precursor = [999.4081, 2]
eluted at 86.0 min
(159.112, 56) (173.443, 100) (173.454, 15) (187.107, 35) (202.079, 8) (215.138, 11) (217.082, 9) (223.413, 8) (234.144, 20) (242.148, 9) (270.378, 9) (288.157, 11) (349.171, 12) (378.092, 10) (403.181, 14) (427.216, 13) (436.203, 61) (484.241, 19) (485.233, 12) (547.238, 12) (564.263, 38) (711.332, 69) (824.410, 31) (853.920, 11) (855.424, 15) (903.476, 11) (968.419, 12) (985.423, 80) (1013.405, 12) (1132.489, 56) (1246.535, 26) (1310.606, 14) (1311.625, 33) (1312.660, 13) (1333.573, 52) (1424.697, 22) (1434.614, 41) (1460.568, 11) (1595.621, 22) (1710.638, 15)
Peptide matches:
1) SVTDC(cm)TSNFC(cm)LFQSN(deam)SK (very high)
Modified residues: carboxymethylation on C5, carboxymethylation on C10 and deamidation on N15
Chemical formula: C82H124N20O34S2
Calculated mass: 1996.8030 Da
Precursor mass error: -0.7 ppm
Intensity explained: 65%
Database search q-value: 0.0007
Protein: Serotransferrin (TF, Q29443)
Residues: 637-653
Species: Bos taurus
Residues the ladder does not order: S1-V2, S16-K17
Peaks accounted for: a2 = 159.112, b2 = 187.107, int(TD) = 217.082, y2 = 234.144, b3 = 288.157, y3 = 349.171, int(TDC(cm)) = 378.092, b4 = 403.181, y4 = 436.203, y5-17 = 547.238, y5 = 564.263, y6 = 711.332, y7 = 824.410, y8 = 985.423, y9 = 1132.489, y10 = 1246.535, y11 = 1333.573, y12 = 1434.614, y13 = 1595.621, y14 = 1710.638

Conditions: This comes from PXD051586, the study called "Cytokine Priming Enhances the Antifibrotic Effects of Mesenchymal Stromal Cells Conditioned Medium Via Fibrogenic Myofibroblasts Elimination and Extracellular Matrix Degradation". The sample was taken from Homo sapiens. The study tests whether conditioned medium from human adipose-derived mesenchymal stromal cells promotes fibrosis resolution in vitro, and whether cytokine priming of the cells enhances this effect. The secreted proteome of resting and cytokine-primed stromal cell conditioned medium from four donors was profiled by label-free LC-MS/MS. Sample details: strain: adipose-derived mesenchymal stromal cells; material: conditioned medium; treatment: none (resting); extract: proteins retained on 3 kDa filter. Proteins were cut into peptides with trypsin. The mass spectrometer was Orbitrap Fusion.